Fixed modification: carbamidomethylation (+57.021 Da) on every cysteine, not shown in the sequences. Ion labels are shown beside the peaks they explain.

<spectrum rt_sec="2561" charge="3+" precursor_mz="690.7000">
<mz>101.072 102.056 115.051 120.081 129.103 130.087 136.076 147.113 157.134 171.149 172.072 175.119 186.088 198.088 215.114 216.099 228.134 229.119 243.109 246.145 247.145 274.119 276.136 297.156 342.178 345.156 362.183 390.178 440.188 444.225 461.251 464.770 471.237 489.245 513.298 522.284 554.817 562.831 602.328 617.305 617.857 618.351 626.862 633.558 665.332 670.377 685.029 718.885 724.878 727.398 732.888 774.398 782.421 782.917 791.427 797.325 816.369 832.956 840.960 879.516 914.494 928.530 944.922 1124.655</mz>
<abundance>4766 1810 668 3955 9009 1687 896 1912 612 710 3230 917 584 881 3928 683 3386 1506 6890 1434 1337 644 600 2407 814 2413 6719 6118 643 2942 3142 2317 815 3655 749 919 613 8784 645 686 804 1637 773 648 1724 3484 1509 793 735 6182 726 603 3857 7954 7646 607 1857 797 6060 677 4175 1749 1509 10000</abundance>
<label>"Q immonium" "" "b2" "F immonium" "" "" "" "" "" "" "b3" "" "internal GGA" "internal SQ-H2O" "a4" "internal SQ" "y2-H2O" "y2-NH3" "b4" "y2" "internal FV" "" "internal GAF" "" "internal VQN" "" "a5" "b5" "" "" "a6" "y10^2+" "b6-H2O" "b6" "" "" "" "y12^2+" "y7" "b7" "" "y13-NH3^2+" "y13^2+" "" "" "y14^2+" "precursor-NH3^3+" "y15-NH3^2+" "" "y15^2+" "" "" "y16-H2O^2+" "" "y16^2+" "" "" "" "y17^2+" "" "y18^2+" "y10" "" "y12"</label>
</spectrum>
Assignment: GGGAFVQNSQPVAVRGGGGKQV, probability 0.99
PTMs: none
Monoisotopic mass: 2069.0766 Da
Precursor mass error: +0.7 ppm
Backbone bonds with an ion: 12 of 21
Protein: Kinesin-1 heavy chain (KIF5B, P33176)
Position in protein: 942-963
Species: Homo sapiens

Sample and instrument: The biological source of the sample is Homo sapiens. Fragmentation by HCD.